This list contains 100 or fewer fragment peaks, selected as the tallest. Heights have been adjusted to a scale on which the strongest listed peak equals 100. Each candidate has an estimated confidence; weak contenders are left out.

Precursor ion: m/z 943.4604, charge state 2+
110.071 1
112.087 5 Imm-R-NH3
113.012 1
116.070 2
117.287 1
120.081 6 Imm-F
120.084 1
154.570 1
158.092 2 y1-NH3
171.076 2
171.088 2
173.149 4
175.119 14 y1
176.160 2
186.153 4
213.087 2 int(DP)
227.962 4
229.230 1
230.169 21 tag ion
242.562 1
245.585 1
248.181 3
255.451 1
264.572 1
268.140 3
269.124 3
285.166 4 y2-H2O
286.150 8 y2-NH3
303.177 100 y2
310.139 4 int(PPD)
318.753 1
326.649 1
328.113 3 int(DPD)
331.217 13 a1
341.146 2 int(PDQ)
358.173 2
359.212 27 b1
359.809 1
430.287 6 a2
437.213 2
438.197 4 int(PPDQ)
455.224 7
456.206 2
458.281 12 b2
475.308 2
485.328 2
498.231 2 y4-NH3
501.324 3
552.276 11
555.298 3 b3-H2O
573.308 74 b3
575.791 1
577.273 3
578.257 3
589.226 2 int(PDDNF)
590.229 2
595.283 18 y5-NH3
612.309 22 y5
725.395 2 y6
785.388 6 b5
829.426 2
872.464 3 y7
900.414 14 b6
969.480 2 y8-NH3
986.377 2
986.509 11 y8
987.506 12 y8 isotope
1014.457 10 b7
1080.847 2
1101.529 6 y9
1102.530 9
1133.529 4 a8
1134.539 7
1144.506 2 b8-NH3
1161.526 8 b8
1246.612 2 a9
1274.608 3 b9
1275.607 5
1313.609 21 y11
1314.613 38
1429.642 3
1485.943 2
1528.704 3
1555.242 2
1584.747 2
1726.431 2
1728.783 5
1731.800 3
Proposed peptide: (tmt)-EVDPDDNFLPPDQR
ID confidence: very strong
Not ruled out: none close
Modifications: a TMT 6/10/11-plex tag on the N-terminus | Formula: C79[13C]4H125N20[15N]O29 | Calculated mass: 1884.9057 Da | Precursor mass error: +0.3 ppm | Share of listed intensity explained: 73% | Bonds covered: 10 of 13 | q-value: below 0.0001 | Measured neutral mass: 1884.906 Da

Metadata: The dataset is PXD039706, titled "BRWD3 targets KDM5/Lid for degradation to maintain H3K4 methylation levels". The sample was prepared from Drosophila melanogaster. The sample: material: embryos; time: 18-24 h after egg laying; extract: anti-HA immunoprecipitation; mixed conditions: BRWD3-HA IP and Oregon-R control IP, 3 replicates each. Digestion protease: trypsin. Fragmentation: HCD; instrument: Orbitrap Fusion.